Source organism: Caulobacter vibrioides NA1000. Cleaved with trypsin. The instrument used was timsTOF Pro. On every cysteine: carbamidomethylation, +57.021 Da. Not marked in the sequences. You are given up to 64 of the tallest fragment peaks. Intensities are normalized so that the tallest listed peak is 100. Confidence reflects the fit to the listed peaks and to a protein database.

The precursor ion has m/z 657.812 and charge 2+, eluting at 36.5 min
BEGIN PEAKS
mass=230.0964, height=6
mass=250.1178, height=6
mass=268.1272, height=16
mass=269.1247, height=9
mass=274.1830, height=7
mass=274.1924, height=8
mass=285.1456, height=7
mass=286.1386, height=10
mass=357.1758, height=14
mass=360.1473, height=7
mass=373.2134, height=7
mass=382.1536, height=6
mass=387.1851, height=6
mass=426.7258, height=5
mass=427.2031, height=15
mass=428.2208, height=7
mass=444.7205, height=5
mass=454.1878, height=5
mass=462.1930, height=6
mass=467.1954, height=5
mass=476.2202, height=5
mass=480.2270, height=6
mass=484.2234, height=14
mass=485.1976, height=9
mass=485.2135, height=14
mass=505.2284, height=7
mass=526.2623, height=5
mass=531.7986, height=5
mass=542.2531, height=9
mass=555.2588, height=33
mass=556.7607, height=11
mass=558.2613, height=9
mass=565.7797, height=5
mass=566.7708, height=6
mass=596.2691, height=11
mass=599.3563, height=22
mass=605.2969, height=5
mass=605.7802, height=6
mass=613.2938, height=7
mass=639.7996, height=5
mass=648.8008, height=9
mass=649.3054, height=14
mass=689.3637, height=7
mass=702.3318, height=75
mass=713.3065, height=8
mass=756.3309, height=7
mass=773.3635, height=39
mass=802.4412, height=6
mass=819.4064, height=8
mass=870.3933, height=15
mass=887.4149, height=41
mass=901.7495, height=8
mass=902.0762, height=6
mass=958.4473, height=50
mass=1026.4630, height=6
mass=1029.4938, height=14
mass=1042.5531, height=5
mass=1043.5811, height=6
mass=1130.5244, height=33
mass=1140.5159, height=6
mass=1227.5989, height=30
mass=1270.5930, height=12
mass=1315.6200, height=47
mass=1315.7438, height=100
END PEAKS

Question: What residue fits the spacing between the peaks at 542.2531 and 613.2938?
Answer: Gap: 71.0407 | Match: alanine (A) | Residue mass: 71.0371

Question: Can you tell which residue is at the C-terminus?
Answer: Arginine, R.

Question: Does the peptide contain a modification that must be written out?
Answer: Nope.

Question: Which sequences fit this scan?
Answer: SPTAANAFAGHDR (confident)

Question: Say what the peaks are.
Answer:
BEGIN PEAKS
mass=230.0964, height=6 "?"
mass=250.1178, height=6 "?"
mass=268.1272, height=16 "b3-H2O"
mass=269.1247, height=9 "?"
mass=274.1830, height=7 "?"
mass=274.1924, height=8 "?"
mass=285.1456, height=7 "?"
mass=286.1386, height=10 "b3"
mass=357.1758, height=14 "b4"
mass=360.1473, height=7 "?"
mass=373.2134, height=7 "?"
mass=382.1536, height=6 "?"
mass=387.1851, height=6 "y7++"
mass=426.7258, height=5 "?"
mass=427.2031, height=15 "y3"
mass=428.2208, height=7 "b5"
mass=444.7205, height=5 "?"
mass=454.1878, height=5 "?"
mass=462.1930, height=6 "?"
mass=467.1954, height=5 "y4-NH3"
mass=476.2202, height=5 "?"
mass=480.2270, height=6 "?"
mass=484.2234, height=14 "y4"
mass=485.1976, height=9 "?"
mass=485.2135, height=14 "?"
mass=505.2284, height=7 "?"
mass=526.2623, height=5 "int(PTAANA)"
mass=531.7986, height=5 "?"
mass=542.2531, height=9 "b6"
mass=555.2588, height=33 "y5"
mass=556.7607, height=11 "y11-H2O++"
mass=558.2613, height=9 "?"
mass=565.7797, height=5 "y11++"
mass=566.7708, height=6 "?"
mass=596.2691, height=11 "b7-NH3"
mass=599.3563, height=22 "?"
mass=605.2969, height=5 "y12-H2O++"
mass=605.7802, height=6 "y12-NH3++"
mass=613.2938, height=7 "b7"
mass=639.7996, height=5 "?"
mass=648.8008, height=9 "prec-H2O++"
mass=649.3054, height=14 "prec-NH3++"
mass=689.3637, height=7 "?"
mass=702.3318, height=75 "y6"
mass=713.3065, height=8 "?"
mass=756.3309, height=7 "y7-NH3"
mass=773.3635, height=39 "y7"
mass=802.4412, height=6 "?"
mass=819.4064, height=8 "?"
mass=870.3933, height=15 "b10-H2O"
mass=887.4149, height=41 "y8"
mass=901.7495, height=8 "?"
mass=902.0762, height=6 "?"
mass=958.4473, height=50 "y9"
mass=1026.4630, height=6 "?"
mass=1029.4938, height=14 "y10"
mass=1042.5531, height=5 "?"
mass=1043.5811, height=6 "?"
mass=1130.5244, height=33 "y11"
mass=1140.5159, height=6 "b12"
mass=1227.5989, height=30 "y12"
mass=1270.5930, height=12 "?"
mass=1315.6200, height=47 "?"
mass=1315.7438, height=100 "?"
END PEAKS

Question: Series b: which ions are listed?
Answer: b3, b4, b5, b6, b7 and b12.

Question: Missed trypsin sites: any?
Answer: Missed cleavages: none.